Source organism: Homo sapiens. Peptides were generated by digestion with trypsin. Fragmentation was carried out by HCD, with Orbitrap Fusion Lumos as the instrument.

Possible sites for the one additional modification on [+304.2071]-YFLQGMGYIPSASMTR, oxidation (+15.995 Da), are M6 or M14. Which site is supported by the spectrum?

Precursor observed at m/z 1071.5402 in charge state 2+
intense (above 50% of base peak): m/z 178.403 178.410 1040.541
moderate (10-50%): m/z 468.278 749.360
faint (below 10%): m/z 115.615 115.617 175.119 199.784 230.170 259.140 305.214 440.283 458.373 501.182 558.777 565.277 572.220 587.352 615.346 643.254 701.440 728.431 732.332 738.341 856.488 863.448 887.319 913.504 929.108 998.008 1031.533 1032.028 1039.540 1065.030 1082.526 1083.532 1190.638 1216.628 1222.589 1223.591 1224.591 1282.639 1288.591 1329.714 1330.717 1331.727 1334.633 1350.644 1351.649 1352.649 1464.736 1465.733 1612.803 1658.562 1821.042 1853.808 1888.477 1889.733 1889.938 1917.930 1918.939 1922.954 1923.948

The location is M6: [+304.2071]-YFLQGM[+15.9949]GYIPSASMTR. There is a fit between y(5) at 565.277, y(7) at 749.360 and y(10) at 1082.526 and M6, and none between y(5) at 565.277, y(7) at 749.360 and y(10) at 1082.526 and M14.

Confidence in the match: 99%
Peak labels: 468.28 (b(1)) | 749.36 (y(7)) | 615.35 (b(2)) | 440.28 (a(1)) | 1039.54 (p-CH4SO^2+) | 175.12 (y(1)) | 728.43 (b(3)) | 305.21 (cleaved tag) | 856.49 (b(4)) | 1352.65 (y(13)-CH4SO 2nd isotope) | 1351.65 (y(13)-CH4SO isotope) | 1222.59 (y(12)-CH4SO) | 259.14 (y(2)-NH3) | 1216.63 (b(8)-CH4SO) | 1350.64 (y(13)-CH4SO) | 913.50 (b(5)) | 587.35 (a(2)) | 565.28 (y(5)) | 1082.53 (y(10)) | 732.33 (y(7)-NH3) | 1329.71 (b(9)-CH4SO)